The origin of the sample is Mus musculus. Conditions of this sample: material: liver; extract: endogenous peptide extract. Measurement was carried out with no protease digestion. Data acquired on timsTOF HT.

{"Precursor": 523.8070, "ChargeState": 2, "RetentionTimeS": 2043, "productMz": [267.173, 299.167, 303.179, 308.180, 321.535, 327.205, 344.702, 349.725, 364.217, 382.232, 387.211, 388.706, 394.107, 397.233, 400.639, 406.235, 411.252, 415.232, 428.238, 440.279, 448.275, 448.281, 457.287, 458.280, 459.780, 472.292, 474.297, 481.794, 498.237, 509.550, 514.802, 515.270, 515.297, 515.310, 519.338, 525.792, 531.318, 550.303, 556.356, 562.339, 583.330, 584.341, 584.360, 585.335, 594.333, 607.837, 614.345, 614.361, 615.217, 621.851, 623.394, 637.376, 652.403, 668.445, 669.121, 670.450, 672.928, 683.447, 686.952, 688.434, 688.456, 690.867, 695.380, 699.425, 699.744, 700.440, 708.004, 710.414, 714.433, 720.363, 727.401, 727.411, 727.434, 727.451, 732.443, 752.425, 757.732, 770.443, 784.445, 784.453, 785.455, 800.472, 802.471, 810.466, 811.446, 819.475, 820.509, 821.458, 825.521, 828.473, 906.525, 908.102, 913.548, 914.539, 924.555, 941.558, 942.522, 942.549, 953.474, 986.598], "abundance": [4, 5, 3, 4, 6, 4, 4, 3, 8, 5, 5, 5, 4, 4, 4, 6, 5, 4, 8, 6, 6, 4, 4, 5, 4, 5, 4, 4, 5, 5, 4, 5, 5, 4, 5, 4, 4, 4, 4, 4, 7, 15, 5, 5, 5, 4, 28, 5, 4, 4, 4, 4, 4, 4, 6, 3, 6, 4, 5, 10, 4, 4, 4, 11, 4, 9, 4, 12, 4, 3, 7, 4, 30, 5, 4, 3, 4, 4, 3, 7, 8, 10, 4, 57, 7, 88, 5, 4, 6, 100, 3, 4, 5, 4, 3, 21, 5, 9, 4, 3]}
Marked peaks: 364.217 (b6^2), 514.802 (precursor-H2O^2), 515.270 (b4), 515.297 (precursor-NH3^2), 614.345 (b5), 688.434 (y6), 727.434 (b6), 810.466 (b7-H2O), 811.446 (b7-NH3), 819.475 (y7), 828.473 (b7), 914.539 (y8-H2O), 941.558 (b8)
Hits:
1. NIMRVLTIS: 0.99
Formula: C45H83N13O13S; Precursor error: +3.9 ppm; Share of listed intensity explained: 46%; Bond coverage: 7 of 8; Source protein: Pyruvate kinase PKLR (Pklr, P53657); Taxon: Mus musculus; Residues the ladder does not order: N1-I2